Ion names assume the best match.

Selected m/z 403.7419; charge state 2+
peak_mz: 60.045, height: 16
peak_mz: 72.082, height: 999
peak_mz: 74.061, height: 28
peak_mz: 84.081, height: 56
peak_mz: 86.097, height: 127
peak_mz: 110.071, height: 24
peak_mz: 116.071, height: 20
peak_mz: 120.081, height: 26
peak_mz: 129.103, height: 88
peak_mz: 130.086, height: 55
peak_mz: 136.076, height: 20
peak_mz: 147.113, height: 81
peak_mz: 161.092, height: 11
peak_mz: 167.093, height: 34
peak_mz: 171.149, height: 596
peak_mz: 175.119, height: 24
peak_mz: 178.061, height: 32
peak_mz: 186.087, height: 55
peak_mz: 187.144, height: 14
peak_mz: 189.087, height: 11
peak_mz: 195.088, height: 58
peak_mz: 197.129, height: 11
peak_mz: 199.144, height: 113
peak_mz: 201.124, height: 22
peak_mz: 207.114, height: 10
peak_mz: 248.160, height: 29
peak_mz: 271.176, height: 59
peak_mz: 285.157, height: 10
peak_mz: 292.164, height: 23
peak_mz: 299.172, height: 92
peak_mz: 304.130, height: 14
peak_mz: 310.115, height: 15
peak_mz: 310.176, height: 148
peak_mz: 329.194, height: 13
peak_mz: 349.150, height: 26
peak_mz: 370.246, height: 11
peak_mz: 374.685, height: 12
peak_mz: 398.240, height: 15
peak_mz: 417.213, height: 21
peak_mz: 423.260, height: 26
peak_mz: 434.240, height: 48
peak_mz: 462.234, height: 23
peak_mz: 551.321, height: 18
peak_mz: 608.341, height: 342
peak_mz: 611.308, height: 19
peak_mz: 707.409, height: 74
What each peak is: {"147.113": "y1", "310.176": "y2", "423.260": "y3", "551.321": "y5", "608.341": "y6", "707.409": "y7", "199.144": "b2", "129.103": "y1-H2O", "130.086": "y1-NH3", "292.164": "y2-H2O", "171.149": "a2", "186.087": "int(GGA)", "285.157": "int(VGGA)", "299.172": "int(GGAL)", "72.082": "V immonium", "84.081": "K-NH3 immonium", "86.097": "L/I immonium", "136.076": "Y immonium"}
Assignment: VVGGALYK
Probability: 0.99
Other possibilities: none close
Theoretical neutral mass: 805.4698 Da; Mass error: -0.7 ppm; Share of listed intensity explained: 82%; Backbone bonds with an ion: 6 of 7; Observed mass: 805.469 Da; Cleavage: one end was not made by the enzyme; Stretches of unproven order: G4-A5

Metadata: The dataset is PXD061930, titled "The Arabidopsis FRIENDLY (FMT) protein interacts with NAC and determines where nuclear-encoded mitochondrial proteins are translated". Organism(s): Arabidopsis thaliana. Recorded for this sample: material: seedlings; time: 8 days growth, 6 h biotin labelling; medium: liquid medium; extract: streptavidin-purified biotinylated proteins, on-bead trypsin digest. Peptides were generated by digestion with trypsin. Which instrument? Q Exactive Plus.